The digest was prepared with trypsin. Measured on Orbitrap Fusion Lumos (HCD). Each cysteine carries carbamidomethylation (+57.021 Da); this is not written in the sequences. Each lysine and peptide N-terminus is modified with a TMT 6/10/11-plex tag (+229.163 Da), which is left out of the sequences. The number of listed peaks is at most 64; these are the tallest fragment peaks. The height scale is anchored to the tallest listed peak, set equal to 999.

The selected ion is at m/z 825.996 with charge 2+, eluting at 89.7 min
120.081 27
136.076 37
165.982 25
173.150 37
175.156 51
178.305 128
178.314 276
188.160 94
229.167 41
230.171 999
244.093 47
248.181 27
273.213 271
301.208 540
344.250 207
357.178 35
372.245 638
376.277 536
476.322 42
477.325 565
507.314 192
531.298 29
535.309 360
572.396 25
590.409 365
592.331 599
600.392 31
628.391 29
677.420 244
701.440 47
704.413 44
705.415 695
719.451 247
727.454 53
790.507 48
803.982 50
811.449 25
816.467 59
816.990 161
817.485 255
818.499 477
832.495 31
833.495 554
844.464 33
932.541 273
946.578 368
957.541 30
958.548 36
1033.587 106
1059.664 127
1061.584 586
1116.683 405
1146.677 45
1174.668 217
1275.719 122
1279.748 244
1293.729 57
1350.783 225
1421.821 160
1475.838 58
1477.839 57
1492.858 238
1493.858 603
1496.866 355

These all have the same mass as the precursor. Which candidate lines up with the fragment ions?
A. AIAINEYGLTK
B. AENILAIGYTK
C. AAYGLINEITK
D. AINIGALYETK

Option: C; peptide: AAYGLINEITK. Matched b and y ion counts: 8 for A, 6 for B, 20 for C and 6 for D.

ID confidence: 99%
Annotated peaks:
230.171 → intact tag
705.415 → b5
372.245 → b2
592.331 → b4
1061.584 → b8
477.325 → y2
833.495 → y5
301.208 → b1
376.277 → y1
818.499 → b6
1116.683 → y8
946.578 → y6
590.409 → y3
535.309 → b3
932.541 → b7
273.213 → a1
817.485 → prec-NH3++
719.451 → y4
677.420 → a5
1279.748 → y9
1350.783 → y10
1174.668 → b9
344.250 → a2
507.314 → a3
816.990 → prec-H2O++
1059.664 → y7
1275.719 → b10
1033.587 → a8
816.467 → y5-NH3
790.507 → a6
244.093 → internal-NE
701.440 → y4-H2O
1146.677 → a9
136.076 → immonium Y
357.178 → internal-INE
572.396 → y3-H2O